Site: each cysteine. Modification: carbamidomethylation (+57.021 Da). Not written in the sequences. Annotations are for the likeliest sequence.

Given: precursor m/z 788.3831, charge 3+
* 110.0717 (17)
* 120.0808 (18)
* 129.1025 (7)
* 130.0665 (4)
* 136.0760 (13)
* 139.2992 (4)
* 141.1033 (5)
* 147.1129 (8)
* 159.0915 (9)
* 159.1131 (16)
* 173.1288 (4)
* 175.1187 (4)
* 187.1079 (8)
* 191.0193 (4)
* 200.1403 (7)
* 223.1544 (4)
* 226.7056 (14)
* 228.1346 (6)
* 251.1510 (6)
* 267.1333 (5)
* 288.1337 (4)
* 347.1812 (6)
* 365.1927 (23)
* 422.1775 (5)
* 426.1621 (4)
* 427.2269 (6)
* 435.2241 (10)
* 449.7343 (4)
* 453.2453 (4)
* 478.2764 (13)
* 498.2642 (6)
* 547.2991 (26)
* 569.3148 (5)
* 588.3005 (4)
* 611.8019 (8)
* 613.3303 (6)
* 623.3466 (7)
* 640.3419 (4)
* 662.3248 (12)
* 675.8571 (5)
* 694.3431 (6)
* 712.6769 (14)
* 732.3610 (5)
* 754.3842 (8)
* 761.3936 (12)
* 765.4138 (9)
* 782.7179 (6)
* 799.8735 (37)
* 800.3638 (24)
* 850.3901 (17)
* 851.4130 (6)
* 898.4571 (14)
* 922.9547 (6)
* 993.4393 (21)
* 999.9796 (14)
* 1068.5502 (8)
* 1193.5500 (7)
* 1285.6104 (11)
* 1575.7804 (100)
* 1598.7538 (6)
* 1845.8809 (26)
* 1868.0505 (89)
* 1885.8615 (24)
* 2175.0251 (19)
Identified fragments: {"799.8735": "y14 2+", "547.2991": "y4", "1885.8615": "y16", "365.1927": "b3", "120.0808": "imm. F", "850.3901": "y15 2+", "110.0717": "imm. H", "898.4571": "y7", "712.6769": "y18 3+", "999.9796": "y17 2+", "478.2764": "b4", "761.3936": "y6", "662.3248": "y5", "1285.6104": "y11", "159.0915": "imm. W", "765.4138": "b6", "200.1403": "a2", "228.1346": "b2", "347.1812": "b3-H2O", "851.4130": "b15 2+", "782.7179": "p-NH3 3+", "1598.7538": "y14", "449.7343": "y7 2+"}
Sequences that fit:
#1 NIHLWTPTDGGSWHVDQRPF, confident, 99%
Modified residues: none; Calculated mass: 2362.1243 Da; Precursor error: +1.3 ppm; Explained intensity: 38%; Protein's organism: Homo sapiens; Precursor neutral mass: 2362.127 Da

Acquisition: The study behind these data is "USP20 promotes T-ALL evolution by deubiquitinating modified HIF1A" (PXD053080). Sample: Homo sapiens. Sample details: material: cell lysate immunoprecipitate; genotype: USP20-Flag overexpression; treatment: control IgG pull-down. Protease: trypsin. The instrument used was Orbitrap Exploris 480. Fragment peaks have been charge-reduced to 1+ wherever their charge could be determined.